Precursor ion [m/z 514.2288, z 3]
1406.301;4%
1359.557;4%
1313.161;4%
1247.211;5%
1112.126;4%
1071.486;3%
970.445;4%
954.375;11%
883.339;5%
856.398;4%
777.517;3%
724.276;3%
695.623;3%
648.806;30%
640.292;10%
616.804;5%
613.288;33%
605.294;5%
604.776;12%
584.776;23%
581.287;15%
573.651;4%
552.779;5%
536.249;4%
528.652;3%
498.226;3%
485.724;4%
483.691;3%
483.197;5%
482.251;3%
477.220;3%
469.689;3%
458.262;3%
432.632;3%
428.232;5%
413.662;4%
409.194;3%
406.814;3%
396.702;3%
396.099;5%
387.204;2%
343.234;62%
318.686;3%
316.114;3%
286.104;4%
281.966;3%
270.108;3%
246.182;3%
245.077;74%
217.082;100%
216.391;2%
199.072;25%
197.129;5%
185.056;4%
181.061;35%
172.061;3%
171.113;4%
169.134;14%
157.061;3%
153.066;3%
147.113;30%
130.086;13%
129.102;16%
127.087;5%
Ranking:
1) DEAGPTNNHM(ox)DPVK [99%]
Modifications: oxidation on M10 | Theoretical neutral mass: 1539.6624 Da | Error: +1.4 ppm | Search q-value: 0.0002 | Protein match: Phosphoenolpyruvate carboxykinase [GTP] (pckG, A0A2K8UD43) | Position in protein: 91-104 | Measured neutral mass: 1539.665 Da
Identified fragments: y1 147.113, y2 246.182, y3 343.234, y4 458.262, y5 605.294, y7 856.398, y8 970.445, y8²⁺ 485.724, y9 1071.486, y9²⁺ 536.249, y10²⁺ 584.776, y11²⁺ 613.288, y11³⁺ 409.194, y12²⁺ 648.806, b2 245.077, b3 316.114, y1-H2O 129.102, y1-NH3 130.086, y10-CH4SO²⁺ 552.779, y11-CH4SO²⁺ 581.287, y11-NH3²⁺ 604.776, y12-CH4SO²⁺ 616.804, y12-NH3²⁺ 640.292, a2 217.082, int. PV-CO 169.134, int. PV 197.129

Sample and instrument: The sample analysed here came from Candidatus Thiodictyon syntrophicum str. Cad16. Experimental condition: strain: Cad16T; genome: GCA_002813775.1; material: cells from in situ dialysis bag culture; medium: autotrophic Pfennig's medium II; setting: Lake Cadagno chemocline, in situ. Digestion of the proteins employed trypsin. Which instrument and fragmentation? Q Exactive and HCD.